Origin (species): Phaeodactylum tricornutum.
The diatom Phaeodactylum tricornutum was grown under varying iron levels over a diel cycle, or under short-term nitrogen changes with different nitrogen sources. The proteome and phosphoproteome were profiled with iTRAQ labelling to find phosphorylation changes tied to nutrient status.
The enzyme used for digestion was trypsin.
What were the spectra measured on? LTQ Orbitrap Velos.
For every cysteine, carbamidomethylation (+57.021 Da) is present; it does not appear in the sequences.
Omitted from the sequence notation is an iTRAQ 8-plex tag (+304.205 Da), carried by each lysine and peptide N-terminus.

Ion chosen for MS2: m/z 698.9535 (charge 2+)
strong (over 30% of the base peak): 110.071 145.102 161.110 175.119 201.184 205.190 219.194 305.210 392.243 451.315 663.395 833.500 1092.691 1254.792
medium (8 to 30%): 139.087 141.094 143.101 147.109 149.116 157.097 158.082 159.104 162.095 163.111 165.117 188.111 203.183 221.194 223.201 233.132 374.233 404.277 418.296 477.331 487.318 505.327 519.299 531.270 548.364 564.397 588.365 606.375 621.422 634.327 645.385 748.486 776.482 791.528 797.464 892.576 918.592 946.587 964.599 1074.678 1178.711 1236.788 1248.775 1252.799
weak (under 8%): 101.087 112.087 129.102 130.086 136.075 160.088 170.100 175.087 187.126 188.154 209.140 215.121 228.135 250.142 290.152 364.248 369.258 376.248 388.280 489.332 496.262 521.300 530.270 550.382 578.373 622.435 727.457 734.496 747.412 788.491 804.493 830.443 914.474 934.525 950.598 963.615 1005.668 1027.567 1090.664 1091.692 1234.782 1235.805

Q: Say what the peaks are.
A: internal GLG (228.135); tag ion (305.210); a1+ (364.248); b1+ (392.243); y1+ (451.315); a2+ (477.331); b2-H2O+ (487.318); b2+ (505.327); y2+ (564.397); a3+ (578.373); b3-H2O+ (588.365); b3+ (606.375); y3+ (621.422); b4-H2O+ (645.385); b4+ (663.395); a5+ (748.486); b5+ (776.482); y5+ (791.528); b6+ (833.500); y6+ (892.576); a7+ (918.592); b7+ (946.587); y7+ (1005.668)

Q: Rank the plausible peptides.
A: SLTGLGLK
How sure: 0.99

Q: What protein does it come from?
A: Large ribosomal subunit protein bL12c (rpl12, A0T0C0), residues 82 to 89.

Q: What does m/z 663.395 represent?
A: The peak at m/z 663.395 comes from b4+, that is, the first 4 residues (SLTG), charge 1+.

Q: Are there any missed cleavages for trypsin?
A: None.

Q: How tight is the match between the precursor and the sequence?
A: Computed m/z 698.9528, giving +1.0 ppm error.